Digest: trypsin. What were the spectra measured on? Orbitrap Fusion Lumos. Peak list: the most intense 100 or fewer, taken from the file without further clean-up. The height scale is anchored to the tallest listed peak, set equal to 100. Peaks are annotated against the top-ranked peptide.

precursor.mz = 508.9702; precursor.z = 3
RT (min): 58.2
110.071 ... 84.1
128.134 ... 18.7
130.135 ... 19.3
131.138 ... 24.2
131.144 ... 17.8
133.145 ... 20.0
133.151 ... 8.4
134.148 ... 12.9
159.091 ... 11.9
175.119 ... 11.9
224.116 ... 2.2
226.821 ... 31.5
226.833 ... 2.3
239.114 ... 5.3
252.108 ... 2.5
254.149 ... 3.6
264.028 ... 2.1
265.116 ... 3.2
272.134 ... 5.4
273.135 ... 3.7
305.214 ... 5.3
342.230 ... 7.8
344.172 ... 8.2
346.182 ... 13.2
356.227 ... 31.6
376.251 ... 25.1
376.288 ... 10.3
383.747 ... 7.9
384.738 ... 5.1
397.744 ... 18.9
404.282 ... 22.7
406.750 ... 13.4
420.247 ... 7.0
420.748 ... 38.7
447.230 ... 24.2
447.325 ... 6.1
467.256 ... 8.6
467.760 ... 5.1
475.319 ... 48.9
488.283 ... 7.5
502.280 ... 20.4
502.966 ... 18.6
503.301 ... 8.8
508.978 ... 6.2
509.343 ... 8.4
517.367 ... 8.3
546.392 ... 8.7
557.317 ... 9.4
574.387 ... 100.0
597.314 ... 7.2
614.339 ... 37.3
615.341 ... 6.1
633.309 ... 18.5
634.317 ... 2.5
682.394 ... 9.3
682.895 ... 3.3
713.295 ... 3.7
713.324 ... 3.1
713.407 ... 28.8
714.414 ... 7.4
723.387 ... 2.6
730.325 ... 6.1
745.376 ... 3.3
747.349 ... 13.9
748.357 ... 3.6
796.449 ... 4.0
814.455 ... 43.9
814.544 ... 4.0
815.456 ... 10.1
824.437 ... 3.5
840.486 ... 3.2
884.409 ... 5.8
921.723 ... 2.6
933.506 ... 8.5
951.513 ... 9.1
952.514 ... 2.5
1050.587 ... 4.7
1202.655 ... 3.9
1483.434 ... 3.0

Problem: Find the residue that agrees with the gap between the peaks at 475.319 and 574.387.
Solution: It works out to 99.068, which fits valine (V) (residue mass 99.068).

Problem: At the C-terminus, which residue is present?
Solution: Arginine (R)

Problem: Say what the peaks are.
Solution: y(1) +R = 175.119; y(4) +PVW = 557.317; y(5) +G = 614.339; y(6) +V = 713.407; y(7) +T = 814.455; y(8) +H = 951.513; y(9) +V = 1050.587; b(1) +[+304.2071]-A = 376.251; b(2) +V = 475.319; b(3) +V = 574.387; b(4)^2 +H = 356.227; b(5)^2 +T = 406.750; y(2)-17 = 344.172; y(5)-17 = 597.314; y(7)-18 = 796.449; y(8)-18 = 933.506; y(8)-18^2 = 467.256; b(5)-18^2 = 397.744; a(2) = 447.325; a(3) = 546.392; precursor-18^3 = 502.966; internal HT = 239.114; internal VGP = 254.149; imm H = 110.071; imm W = 159.091; whole tag = 305.214; tag reporter = 128.134; tag reporter = 130.135; tag reporter = 131.138; tag reporter = 131.144; tag reporter = 133.145; tag reporter = 133.151; tag reporter = 134.148; y(8)-18^2 isotope = 467.760; precursor-18^3 isotope = 503.301; y(5) isotope = 615.341; y(6) isotope = 714.414; y(7) isotope = 815.456; y(8) isotope = 952.514

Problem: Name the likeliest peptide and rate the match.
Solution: [+304.2071]-AVVHTVGPVWR
Posterior probability: 99%
Next best: none
Likely also present: [+304.2071]-VIGHEYFHNWTGNR, 4+, precursor 509.26. Ions: y(3) = 346.182; y(4) = 447.230; b(2) = 517.367; y(5) = 633.309; y(6) = 747.349; b(5) = 840.486; y(7) = 884.409